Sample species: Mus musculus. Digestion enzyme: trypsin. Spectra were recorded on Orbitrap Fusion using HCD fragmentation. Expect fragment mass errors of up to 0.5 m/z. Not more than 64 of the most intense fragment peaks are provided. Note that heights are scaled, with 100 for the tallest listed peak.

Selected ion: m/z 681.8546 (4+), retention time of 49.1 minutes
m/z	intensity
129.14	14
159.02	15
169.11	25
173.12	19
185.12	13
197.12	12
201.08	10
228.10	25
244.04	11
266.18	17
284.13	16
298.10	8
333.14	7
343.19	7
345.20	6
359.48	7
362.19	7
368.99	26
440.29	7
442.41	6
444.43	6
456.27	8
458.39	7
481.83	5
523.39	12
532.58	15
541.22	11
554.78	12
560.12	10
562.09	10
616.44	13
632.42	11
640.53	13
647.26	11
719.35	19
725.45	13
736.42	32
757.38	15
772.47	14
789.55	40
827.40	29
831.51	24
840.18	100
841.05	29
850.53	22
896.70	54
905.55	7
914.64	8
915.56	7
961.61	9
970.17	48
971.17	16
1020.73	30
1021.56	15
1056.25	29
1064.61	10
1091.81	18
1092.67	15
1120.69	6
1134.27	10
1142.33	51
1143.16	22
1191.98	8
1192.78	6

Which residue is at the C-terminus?
It is lysine (K).

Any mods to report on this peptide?
No modifications to list.

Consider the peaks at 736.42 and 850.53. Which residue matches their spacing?
The gap equals 114.11 and corresponds to asparagine (N), which has a residue mass of 114.04.

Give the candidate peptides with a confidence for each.
1) ASSPVTAATFITENREAQNPELLHK 99%

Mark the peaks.
y2 = 284.13, y6 = 736.42, y6^2 = 368.99, y7 = 850.53, y13^2 = 789.55, y14^2 = 840.18, y15^2 = 896.70, y16^2 = 970.17, y16^3 = 647.26, y17^2 = 1020.73, y18^2 = 1056.25, y19^2 = 1091.81, y20^2 = 1142.33, y21^2 = 1191.98, y22^3 = 827.40, b2 = 159.02, b4 = 343.19, b5 = 442.41, y1-18 = 129.14, y2-18 = 266.18, y6-17 = 719.35, b3-18 = 228.10, a10 = 905.55

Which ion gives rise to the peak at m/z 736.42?
m/z 736.42 represents y6, namely the last 6 residues (PELLHK), charge 1+.